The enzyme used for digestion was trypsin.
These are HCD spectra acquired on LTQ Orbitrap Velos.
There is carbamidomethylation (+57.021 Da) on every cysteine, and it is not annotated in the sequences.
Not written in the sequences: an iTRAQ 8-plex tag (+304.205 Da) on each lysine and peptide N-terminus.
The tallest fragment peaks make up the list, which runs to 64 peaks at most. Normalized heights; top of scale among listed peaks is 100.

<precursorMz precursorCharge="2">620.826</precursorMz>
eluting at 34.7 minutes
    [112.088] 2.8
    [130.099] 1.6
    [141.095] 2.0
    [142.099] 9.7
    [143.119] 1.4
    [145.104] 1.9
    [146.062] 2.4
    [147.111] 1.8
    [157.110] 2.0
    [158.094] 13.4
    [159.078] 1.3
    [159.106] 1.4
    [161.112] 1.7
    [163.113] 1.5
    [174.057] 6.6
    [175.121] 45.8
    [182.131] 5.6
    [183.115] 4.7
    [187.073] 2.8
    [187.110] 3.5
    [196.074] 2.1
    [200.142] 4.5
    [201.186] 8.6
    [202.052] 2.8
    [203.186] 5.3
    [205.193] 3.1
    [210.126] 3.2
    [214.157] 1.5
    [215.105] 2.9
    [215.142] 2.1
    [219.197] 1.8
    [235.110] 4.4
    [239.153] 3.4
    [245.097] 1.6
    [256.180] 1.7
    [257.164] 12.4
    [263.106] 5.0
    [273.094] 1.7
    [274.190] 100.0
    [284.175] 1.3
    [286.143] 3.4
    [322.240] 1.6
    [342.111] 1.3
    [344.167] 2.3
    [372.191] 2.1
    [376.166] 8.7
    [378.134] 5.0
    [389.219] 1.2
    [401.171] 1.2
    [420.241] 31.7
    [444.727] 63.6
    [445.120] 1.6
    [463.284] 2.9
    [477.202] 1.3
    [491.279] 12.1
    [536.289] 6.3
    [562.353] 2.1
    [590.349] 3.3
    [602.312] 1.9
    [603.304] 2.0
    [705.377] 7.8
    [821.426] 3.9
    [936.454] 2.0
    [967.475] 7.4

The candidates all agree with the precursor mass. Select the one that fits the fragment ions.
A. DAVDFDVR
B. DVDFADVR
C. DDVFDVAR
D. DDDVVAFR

DAVDFDVR, listed as A.

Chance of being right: 99%
Identified fragments:
ion	m/z
Imm-R-NH3	112.09
y1-H2O	157.11
y1-NH3	158.09
y1	175.12
internal VD-CO	187.11
internal VD	215.11
internal DF-CO	235.11
y2-H2O	256.18
y2-NH3	257.16
internal DF	263.11
y2	274.19
internal AVD	286.14
y3-NH3	372.19
internal DFD	378.13
y3	389.22
b1	420.24
a2	463.28
internal VDFD	477.20
b2	491.28
y4	536.29
a3	562.35
b3	590.35
b4	705.38
y7	821.43
b6	967.48